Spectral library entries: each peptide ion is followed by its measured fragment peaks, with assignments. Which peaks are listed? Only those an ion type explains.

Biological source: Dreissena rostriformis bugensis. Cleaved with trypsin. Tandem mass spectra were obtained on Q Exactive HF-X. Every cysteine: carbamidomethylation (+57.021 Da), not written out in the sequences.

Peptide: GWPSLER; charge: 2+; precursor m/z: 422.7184
102.06	10	E immonium
158.09	11	y1-NH3
175.12	64	y1
216.11	40	a2
244.11	21	b2
301.17	40	y5 2+
304.16	10	y2
417.25	26	y3
504.28	58	y4
601.33	100	y5
P(correct): 0.99

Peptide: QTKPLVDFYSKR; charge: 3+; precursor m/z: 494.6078
120.08	60	F immonium
136.08	100	Y immonium
175.12	86	y1
212.10	32	b2-H2O
350.69	13	y5 2+
390.25	43	y3
551.32	19	b5-NH3
553.31	48	y4
700.38	34	y5
815.40	47	y6
914.47	14	y7
P(correct): 0.99

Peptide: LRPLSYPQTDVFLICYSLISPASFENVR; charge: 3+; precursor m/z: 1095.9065
120.08	8	F immonium
136.08	7	Y immonium
175.12	11	y1
226.12	6	int(PQ)
253.17	5	b2-NH3
270.19	6	b2
274.12	5	int(IC)
324.10	5	int(CY)
442.19	10	int(PQTD)
586.31	10	b10 2+
635.84	9	b11 2+
709.38	20	b12 2+
730.42	12	b6
751.37	6	y6
765.92	20	b13 2+
902.44	6	y8-NH3
919.47	72	y8
1006.50	100	y9
1119.58	55	y10
1171.61	12	b10
1232.67	10	y11
1233.66	10	y11 13C
1270.67	13	b11
1417.75	8	b12
1482.75	7	y13
1530.83	11	b13
1642.78	6	y14
P(correct): 0.99

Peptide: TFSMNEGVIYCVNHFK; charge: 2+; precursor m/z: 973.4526
110.07	31	H immonium
120.08	50	F immonium
129.10	52	y1-H2O
136.08	29	Y immonium
221.13	94	a2
244.09	36	int(NE)
249.12	61	b2
294.18	23	y2
301.11	24	int(NEG)
318.15	35	b3-H2O
336.16	25	b3
545.28	43	y4
787.36	28	y6-NH3
804.38	48	y6
967.45	100	y7
1080.54	76	y8
1236.62	57	y10
P(correct): 0.99

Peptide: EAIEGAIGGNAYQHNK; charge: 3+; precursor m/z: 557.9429
101.07	25	Q immonium
102.06	34	a1
110.07	76	H immonium
129.10	100	y1-H2O
130.09	41	y1-NH3
136.08	67	Y immonium
147.11	66	y1
157.13	50	int(AI-CO)
173.09	55	a2
183.08	29	b2-H2O
185.13	26	int(AI)
201.09	57	b2
215.14	31	int(IE-CO)
243.14	28	int(IE)
258.11	39	int(EGA)
261.16	28	y2
398.22	44	y3
494.73	41	y9 2+
551.28	33	y10 2+
615.31	34	y12 2+
689.34	34	y5
931.44	29	y8
988.46	96	y9
P(correct): 0.99